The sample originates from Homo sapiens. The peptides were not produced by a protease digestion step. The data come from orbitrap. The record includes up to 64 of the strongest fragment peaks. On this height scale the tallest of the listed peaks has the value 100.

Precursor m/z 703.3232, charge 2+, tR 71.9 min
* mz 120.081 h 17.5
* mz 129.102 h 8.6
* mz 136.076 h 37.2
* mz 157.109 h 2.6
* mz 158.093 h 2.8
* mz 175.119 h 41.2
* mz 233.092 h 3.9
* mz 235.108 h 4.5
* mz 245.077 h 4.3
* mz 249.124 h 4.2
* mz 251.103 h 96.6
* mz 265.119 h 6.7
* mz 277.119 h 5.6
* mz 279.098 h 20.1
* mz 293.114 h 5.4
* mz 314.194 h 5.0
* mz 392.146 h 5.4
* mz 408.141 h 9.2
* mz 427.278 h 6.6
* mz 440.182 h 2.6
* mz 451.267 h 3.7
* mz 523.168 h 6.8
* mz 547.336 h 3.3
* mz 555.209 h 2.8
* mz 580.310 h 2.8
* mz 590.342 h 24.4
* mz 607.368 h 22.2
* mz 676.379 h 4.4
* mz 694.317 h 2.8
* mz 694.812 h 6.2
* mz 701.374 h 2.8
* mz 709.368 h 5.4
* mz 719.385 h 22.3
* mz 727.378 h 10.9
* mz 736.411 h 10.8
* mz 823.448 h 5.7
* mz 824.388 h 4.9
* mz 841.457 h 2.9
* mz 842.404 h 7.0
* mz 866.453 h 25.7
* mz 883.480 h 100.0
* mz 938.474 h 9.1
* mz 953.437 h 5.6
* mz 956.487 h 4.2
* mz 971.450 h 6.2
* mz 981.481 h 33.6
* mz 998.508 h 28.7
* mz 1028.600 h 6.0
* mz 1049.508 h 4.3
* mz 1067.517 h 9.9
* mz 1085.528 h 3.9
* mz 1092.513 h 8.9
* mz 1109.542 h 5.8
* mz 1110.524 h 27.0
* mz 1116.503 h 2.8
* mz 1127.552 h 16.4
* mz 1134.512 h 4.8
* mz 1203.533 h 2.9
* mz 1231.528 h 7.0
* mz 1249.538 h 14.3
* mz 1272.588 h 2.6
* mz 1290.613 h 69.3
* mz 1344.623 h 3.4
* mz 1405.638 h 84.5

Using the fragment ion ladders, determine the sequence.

The precursor ion (m/z 703.3232, charge 2+) has a neutral mass of 1404.632 Da.

With water plus a proton (19.018) as the starting point, the y ladder from the C-terminus reads:
y1 175.119: +156.101 = R
y? 607.368: +432.249 = a gap of unknown composition
y? 736.411: +129.043 = E
y? 883.480: +147.069 = F
y? 998.508: +115.028 = D
y? 1127.552: +129.044 = E
y? 1290.613: +163.061 = Y
From the last y ion to the intact peptide (MH+): 115.03 = D

b-ion series, N-terminus onward, starting at 1.007 (a proton):
b2 279.098: +278.091 = a gap that fits D + Y, or F + M, or M + M(+15.99) (order open)
b3 408.141: +129.043 = E
b4 523.168: +115.027 = D
b? 1231.528: +708.360 = a gap of unknown composition
The whole peptide (MH+ - H2O) lies 156.10 above the last b ion, matching R

Putting the steps together: DYEDFE[gap 432.249]R. This is not a full sequence.

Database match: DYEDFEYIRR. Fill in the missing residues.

432.249: YIR, 432.249 by calculation
Whole peptide: calculated 1404.631 Da, measured 1404.632.

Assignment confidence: 0.99
Fragment matches: 883.480 is y6+ | 251.103 is a2+ | 1405.638 is p+ | 1290.613 is y9+ | 175.119 is y1+ | 136.076 is imm(Y) | 981.481 is y7-NH3+ | 998.508 is y7+ | 1110.524 is y8-NH3+ | 866.453 is y6-NH3+ | 590.342 is y4-NH3+ | 719.385 is y5-NH3+ | 607.368 is y4+ | 279.098 is b2+ | 120.081 is imm(F) | 1127.552 is y8+ | 736.411 is y5+ | 408.141 is b3+ | 1231.528 is b9+ | 523.168 is b4+ | 265.119 is internal YE-CO | 427.278 is y3-NH3+ | 694.812 is p-NH3++ | 1109.542 is y8-H2O+ | 277.119 is internal FE | 392.146 is internal EDF | 293.114 is internal YE | 314.194 is y2-NH3+ | 245.077 is internal ED | 249.124 is internal FE-CO | 1203.533 is a9+ | 158.093 is y1-NH3+ | 694.317 is p-H2O++ | 555.209 is internal YEDF | 440.182 is internal FEY | 157.109 is y1-H2O+